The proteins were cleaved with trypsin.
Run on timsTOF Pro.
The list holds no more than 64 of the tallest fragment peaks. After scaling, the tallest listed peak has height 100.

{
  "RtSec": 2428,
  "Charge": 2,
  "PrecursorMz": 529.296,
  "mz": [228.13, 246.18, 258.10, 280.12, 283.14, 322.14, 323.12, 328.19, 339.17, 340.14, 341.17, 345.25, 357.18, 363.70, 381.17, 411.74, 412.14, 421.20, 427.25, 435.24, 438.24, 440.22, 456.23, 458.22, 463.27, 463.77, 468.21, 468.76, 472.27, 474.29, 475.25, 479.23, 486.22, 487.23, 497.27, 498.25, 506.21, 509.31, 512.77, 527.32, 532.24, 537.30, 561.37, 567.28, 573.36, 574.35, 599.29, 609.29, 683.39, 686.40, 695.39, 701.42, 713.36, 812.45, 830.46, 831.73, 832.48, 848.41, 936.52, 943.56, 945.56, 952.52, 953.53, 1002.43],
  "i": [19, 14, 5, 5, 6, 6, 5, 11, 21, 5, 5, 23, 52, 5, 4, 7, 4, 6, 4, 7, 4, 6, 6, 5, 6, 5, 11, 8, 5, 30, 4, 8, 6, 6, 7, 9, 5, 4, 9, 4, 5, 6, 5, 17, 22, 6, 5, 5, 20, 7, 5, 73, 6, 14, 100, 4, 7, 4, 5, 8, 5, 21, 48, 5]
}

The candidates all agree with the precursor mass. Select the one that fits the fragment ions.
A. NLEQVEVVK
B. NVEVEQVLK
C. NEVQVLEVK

NLEQVEVVK, labeled A. Ion matches (b and y): 11 for A, 2 for B and 3 for C.

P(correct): 99%
Peak annotations: {"y2 +VK": 246.18, "y3 +V": 345.25, "y4 +E": 474.29, "y5 +V": 573.36, "y6 +Q": 701.42, "y7 +E": 830.46, "y8 +L": 943.56, "y8(2+)": 472.27, "b2 +NL": 228.13, "b3 +E": 357.18, "b6 +QVE": 713.36, "y7-18": 812.45, "y8-18(2+)": 463.27, "y8-17(2+)": 463.77, "b3-18": 339.17, "b4-17": 468.21, "b5-17": 567.28, "internal-VEV": 328.19, "internal-VEVV": 427.25, "internal-EQVE": 486.22}